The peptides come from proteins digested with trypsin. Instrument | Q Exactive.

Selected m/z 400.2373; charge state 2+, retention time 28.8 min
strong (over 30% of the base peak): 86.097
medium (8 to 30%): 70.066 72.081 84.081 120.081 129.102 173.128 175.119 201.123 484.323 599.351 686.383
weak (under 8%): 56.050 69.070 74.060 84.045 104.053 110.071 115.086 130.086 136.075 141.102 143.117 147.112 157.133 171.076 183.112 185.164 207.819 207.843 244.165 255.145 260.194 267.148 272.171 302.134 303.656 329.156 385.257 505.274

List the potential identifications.
ISDVLPR
Conf.: almost certain

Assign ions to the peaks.
y1: 175.119
y2: 272.171
y3: 385.257
y4: 484.323
y5: 599.351
y6: 686.383
b2: 201.123
y2-NH3: 255.145
b2-H2O: 183.112
a2: 173.128
int SDV: 302.134
Imm-P: 70.066
Imm-V: 72.081
Imm-L/I: 86.097

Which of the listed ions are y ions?
y1, y2, y3, y4, y5 and y6.

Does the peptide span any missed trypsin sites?
None.